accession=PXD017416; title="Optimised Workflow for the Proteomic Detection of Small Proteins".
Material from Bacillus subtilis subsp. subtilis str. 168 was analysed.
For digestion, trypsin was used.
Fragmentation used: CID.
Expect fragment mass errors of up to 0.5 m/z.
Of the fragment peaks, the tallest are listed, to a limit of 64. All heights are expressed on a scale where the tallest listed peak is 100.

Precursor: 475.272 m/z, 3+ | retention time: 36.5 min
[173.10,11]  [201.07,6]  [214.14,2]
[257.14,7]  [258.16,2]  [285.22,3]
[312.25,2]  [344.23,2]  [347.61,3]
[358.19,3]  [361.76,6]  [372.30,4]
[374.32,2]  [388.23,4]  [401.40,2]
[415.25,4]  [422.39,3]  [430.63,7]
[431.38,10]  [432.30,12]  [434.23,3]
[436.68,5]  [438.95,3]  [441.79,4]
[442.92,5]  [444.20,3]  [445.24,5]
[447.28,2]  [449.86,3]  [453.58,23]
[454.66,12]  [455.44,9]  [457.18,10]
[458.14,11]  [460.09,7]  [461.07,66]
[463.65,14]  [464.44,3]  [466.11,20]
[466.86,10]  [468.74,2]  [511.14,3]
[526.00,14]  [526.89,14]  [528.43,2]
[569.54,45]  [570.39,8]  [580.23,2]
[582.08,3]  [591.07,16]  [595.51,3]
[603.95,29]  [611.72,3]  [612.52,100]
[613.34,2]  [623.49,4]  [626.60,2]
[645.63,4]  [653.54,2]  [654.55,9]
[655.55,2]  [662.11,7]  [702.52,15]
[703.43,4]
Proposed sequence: TVK(carb)NHVSNILQK (0.70) or (carb)-TVKNHVSNILQK (0.15)
The fragments leave the site open.
Protein: Transcriptional regulatory protein DegU (degU, P13800)
Organism: Bacillus subtilis
Neutral mass: 1422.794 Da
Marked peaks, assuming the first: y10^2 612.52, y8-H2O^2 461.07, b8-H2O^2 or b8-NH3^2 453.58, y6 702.52, a2 173.10, b2 201.07, y6 13C 703.43, b3 372.30, y3 388.23, a3 344.23